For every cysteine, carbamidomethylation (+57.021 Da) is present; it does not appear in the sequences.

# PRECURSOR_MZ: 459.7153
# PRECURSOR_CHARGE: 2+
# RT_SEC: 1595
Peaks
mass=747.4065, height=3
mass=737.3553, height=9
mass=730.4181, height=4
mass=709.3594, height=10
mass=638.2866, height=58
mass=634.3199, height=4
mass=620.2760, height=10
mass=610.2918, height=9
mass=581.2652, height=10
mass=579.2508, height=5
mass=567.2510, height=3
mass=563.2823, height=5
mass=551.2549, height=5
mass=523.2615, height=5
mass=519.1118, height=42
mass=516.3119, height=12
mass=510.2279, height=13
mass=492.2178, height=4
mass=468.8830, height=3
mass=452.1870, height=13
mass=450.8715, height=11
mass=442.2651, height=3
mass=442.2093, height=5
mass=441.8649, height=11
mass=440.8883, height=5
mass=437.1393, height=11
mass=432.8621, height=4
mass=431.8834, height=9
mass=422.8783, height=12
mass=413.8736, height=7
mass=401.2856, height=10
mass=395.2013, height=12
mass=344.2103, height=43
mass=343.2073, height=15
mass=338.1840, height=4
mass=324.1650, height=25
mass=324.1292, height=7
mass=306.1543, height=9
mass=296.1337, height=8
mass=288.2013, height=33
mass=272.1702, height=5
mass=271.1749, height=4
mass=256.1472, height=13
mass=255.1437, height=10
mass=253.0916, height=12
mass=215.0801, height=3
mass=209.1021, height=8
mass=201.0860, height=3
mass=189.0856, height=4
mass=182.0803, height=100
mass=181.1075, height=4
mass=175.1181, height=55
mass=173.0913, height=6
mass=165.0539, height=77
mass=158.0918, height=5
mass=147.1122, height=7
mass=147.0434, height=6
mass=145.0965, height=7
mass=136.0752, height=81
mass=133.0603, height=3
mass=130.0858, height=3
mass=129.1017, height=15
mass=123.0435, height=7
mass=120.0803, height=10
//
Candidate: SVHADAGVY [0.99]
PTMs: none
Chemical formula: C40H59N11O14
Calculated monoisotopic mass: 917.4243 Da
Precursor mass error: -9.0 ppm
Intensity explained: 39%
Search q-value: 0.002
Organism: Mus musculus
Measured neutral mass: 917.416 Da
Specificity: one end was not made by the enzyme
Fragment assignments: 136.0752 -> immonium Y, 182.0803 -> y1, 306.1543 -> b3-H2O, 324.1292 -> HAD internal, 324.1650 -> b3, 395.2013 -> b4, 492.2178 -> b5-H2O, 510.2279 -> b5, 581.2652 -> b6, 610.2918 -> a7, 620.2760 -> b7-H2O, 638.2866 -> b7, 709.3594 -> a8, 737.3553 -> b8

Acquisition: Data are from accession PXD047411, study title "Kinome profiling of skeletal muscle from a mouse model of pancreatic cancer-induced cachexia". Sample species: Mus musculus. Quadriceps lysate (1 mg protein) enriched on multiplexed kinase inhibitor beads, then reduced, alkylated and digested with trypsin; C18 cleanup; nanoLC C18 120-min gradient; Orbitrap data-dependent acquisition with HCD. Conditions of this sample: strain: C57BL/6J; material: quadriceps muscle; extract: multiplexed kinase inhibitor bead enrichment. Digestion: trypsin. Spectra from Q Exactive HF, fragmentation method HCD.